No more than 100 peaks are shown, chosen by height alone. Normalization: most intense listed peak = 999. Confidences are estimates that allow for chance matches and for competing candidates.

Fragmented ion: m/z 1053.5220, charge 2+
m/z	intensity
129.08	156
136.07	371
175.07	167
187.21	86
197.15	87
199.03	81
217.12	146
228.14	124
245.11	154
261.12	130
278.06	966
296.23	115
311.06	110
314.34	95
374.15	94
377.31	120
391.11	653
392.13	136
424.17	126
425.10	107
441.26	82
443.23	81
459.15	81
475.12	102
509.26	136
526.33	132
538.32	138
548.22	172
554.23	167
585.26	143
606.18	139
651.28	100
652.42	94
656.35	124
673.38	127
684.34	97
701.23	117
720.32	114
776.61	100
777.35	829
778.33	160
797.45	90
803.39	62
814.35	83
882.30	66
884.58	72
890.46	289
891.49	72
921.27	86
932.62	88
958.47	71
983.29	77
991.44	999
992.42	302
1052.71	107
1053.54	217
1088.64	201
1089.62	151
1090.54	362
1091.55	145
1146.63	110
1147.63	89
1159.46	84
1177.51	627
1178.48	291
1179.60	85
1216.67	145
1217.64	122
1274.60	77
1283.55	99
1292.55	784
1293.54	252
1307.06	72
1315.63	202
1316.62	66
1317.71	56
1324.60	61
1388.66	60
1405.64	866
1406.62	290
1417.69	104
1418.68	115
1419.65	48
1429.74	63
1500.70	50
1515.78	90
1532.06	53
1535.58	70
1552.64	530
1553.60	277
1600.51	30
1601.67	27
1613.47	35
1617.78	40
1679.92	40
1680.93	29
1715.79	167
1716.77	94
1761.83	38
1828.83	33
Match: YNLYFLDSVTIGNTQAMR
Chance of being right: 99%
Molecular formula: C94H144N24O29S
Mass error: +2.0 ppm
Explained intensity: 63%
Bond coverage: 13 of 17
Observed mass: 2105.029 Da
Order not fixed by the main ion series: Y1-N2, T14-M17
Assignments: 991.44 y9 | 278.06 b2 | 1405.64 y13 | 777.35 y7 | 1292.55 y12 | 391.11 b3 | 1177.51 y11 | 1552.64 y14 | 1090.54 y10 | 992.42 y9 isotope | 1178.48 y11 isotope | 1406.62 y13 isotope | 890.46 y8 | 1553.60 y14 isotope | 1293.54 y12 isotope | 175.07 y1 | 1715.79 y15 | 554.23 b4 | 778.33 y7 isotope | 1216.67 b10 | 1091.55 y10 isotope | 606.18 y5 | 392.13 b3 isotope | 261.12 b2-NH3 | 1217.64 b10 isotope | 701.23 b5 | 720.32 y6 | 684.34 b5-NH3 | 1716.77 y15 isotope | 374.15 b3-NH3 | 797.45 b6-NH3 | 814.35 b6 | 1274.60 y12-H2O | 891.49 y8 isotope | 1535.58 y14-NH3 | 1388.66 y13-NH3 | 1500.70 b13 | 1828.83 y16

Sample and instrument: Digest: trypsin. Instrument = Orbitrap Fusion; fragmentation = HCD. Fragment m/z values are accurate only to about 0.5.